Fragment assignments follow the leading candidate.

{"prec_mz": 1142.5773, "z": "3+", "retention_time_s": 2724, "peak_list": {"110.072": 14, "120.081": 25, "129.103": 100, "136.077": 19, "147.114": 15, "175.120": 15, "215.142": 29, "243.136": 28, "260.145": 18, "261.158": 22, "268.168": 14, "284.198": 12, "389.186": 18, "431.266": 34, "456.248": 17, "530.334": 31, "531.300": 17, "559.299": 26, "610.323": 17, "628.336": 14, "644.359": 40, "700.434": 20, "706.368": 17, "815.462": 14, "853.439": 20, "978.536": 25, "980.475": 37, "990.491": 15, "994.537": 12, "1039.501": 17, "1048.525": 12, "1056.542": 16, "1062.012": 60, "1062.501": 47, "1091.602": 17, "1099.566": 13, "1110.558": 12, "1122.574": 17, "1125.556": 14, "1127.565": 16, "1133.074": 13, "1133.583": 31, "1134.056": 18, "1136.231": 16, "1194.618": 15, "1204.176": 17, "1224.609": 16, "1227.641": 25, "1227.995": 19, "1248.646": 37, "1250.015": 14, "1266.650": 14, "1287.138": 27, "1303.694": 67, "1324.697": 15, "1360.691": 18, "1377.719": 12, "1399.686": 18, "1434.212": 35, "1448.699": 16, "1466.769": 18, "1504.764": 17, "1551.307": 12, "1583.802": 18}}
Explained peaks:
y1 +K 147.114
y2 +N 261.158
y4 +GL 431.266
y5 +V 530.334
y7 +AV 700.434
y8 +D 815.462
y9 +Y 978.536
y10 +I 1091.602
y12 +PD 1303.694
y13 +Y 1466.769
y23 2+ 1287.138
y24 2+ +F 1360.691
y25 2+ +F 1434.212
y28 2+ +EGI 1583.802
b2 +MK 260.145
b3 +E 389.186
b5 +GI 559.299
b6 +F 706.368
b7 +F 853.439
b9 +GE 1039.501
b17 2+ 980.475
b18 2+ +Y 1062.012
b19 2+ +P 1110.558
b21 2+ +DI 1224.609
b25 2+ 1448.699
y1-H2O 129.103
a5 531.300
Imm-F 120.081
Imm-Y 136.077
Best candidate: MKEGIFFGEGMKFVKDDYPDIYDAVVGLNK
Estimated confidence: confident
PTMs: none
Molecular formula: C158H237N35O46S2
Calculated monoisotopic mass: 3424.6723 Da
Intensity explained: 54%
Bond coverage: 17 of 29
Taxon: Methanococcus maripaludis
Precursor neutral mass: 3424.710 Da

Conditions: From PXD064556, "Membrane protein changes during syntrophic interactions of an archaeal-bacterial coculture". Species in the dataset: Nitratidesulfovibrio vulgaris str. Hildenborough and Methanococcus maripaludis S2. Sample details: material: whole cells; medium: CCMA medium, anaerobic, 37 °C; time: stationary phase. Digestion protease: trypsin. The spectra come from Orbitrap Exploris 480, and fragmentation was by HCD.